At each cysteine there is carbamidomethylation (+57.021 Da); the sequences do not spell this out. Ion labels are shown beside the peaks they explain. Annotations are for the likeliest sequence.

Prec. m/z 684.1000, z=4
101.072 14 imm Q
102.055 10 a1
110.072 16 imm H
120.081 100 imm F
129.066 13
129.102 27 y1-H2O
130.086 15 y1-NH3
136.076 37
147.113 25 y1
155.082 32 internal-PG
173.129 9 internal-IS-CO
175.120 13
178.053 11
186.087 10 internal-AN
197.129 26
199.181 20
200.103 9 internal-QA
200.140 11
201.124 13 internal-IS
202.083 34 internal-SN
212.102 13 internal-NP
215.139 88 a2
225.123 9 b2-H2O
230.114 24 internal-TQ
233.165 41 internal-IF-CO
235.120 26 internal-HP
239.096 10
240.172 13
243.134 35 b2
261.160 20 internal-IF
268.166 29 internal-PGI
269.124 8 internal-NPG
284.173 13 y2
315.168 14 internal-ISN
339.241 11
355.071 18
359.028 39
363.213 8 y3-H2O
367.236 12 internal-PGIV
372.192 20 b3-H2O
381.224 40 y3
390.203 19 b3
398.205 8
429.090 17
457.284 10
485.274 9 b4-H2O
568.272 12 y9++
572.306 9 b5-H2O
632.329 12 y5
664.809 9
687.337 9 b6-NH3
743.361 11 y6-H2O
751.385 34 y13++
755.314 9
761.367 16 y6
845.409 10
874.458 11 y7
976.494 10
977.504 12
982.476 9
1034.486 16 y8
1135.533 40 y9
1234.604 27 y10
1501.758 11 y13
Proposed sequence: EIFISNITQANPGIVTCLENHPHK picked at isotope +1
Reliability: 40%
Alternatives: EIFISN[+0.9840]ITQANPGIVTCLENHPHK, probability 30%; EIFISNITQAN[+0.9840]PGIVTCLENHPHK, probability 10%; EIFISNITQ[+0.9840]ANPGIVTCLENHPHK, probability 5%
Protein match: Ubiquitin-like modifier-activating enzyme 6 (UBA6, A0AVT1)
Location: 215-238

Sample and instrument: Organism: Homo sapiens. Sample conditions: material: ejaculated spermatozoa. The sample was digested using trypsin. Spectra were acquired by HCD fragmentation.